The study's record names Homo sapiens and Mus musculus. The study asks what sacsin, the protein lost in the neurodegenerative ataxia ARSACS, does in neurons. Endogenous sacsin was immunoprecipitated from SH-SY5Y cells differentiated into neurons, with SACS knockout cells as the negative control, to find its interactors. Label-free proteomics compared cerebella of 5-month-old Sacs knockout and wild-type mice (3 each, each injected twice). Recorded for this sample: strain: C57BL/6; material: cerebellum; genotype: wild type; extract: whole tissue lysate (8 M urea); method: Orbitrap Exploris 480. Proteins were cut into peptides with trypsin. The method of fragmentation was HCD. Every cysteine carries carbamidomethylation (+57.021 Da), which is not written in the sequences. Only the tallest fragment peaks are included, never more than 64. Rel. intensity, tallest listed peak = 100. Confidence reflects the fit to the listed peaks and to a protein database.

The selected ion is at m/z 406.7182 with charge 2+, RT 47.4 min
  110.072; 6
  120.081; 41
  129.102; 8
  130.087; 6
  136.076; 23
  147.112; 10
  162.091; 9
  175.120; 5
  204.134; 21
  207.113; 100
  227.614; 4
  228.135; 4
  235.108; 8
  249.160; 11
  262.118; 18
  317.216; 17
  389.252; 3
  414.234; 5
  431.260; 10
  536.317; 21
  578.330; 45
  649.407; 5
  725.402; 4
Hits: {"SFFNLGK": "confident"}
Error: -1.2 ppm; Share of listed intensity explained: 77%; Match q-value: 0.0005; Observed mass: 811.422 Da; Order taken from the database: none
What each peak is: 147.112: y1; 204.134: y2; 317.216: y3; 431.260: y4; 578.330: y5; 725.402: y6; 235.108: b2; 129.102: y1-H2O; 130.087: y1-NH3; 414.234: y4-NH3; 207.113: a2; 228.135: int(NL); 262.118: int(FN); 120.081: imm F